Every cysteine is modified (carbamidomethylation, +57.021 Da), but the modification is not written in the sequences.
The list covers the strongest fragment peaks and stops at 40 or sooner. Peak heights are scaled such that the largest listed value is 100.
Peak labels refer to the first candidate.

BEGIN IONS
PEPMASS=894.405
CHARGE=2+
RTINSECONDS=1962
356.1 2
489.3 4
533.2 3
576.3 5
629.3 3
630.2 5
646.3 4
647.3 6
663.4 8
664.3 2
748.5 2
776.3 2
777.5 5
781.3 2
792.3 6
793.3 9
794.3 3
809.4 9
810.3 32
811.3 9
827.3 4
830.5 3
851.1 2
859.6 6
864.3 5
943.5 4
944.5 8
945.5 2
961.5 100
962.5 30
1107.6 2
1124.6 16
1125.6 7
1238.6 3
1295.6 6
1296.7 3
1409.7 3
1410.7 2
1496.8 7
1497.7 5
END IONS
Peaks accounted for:
489.3  y4
533.2  b5-NH3
576.3  y5
647.3  b6-NH3
663.4  y6
664.3  b6
777.5  y7
809.4  b7-H2O
810.3  b7-NH3
811.3  b7-NH3 isotope
827.3  b7
830.5  y15 2+
864.3  y8
943.5  y9-H2O
944.5  y9-NH3
945.5  y9-NH3 isotope
961.5  y9
962.5  y9 isotope
1124.6  y10
1238.6  y11
1295.6  y12
1296.7  y12 isotope
1409.7  y13
1410.7  y13 isotope
1496.8  y14
1497.7  y14 isotope
What it could be:
- QYSNGNYPSNSSSLNR (confidence 0.99)
Chemical formula: C73H110N24O29 | Share of listed intensity explained: 83% | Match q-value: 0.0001 | Observed mass: 1786.795 Da | Order taken from the database: S13-R16

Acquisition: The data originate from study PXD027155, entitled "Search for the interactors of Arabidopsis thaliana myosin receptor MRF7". Taxon: Arabidopsis thaliana. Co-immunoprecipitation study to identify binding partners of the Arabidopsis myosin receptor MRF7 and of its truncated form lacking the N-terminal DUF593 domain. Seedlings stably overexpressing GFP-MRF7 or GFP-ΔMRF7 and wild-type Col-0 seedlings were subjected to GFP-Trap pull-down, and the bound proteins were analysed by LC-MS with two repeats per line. Experimental condition: strain: Col-0; material: whole seedlings; genotype: overexpression of GFP-ΔMRF7 (lacking DUF593); treatment: GFP-Trap pull-down; time: 2 weeks; medium: half-strength MS agar; extract: GFP-Trap co-immunoprecipitate, in-gel trypsin digest. The peptides result from digestion with trypsin. Instrument and fragmentation method: LTQ Orbitrap Velos, CID. Fragments were measured at unit resolution, so match them within 0.5 m/z.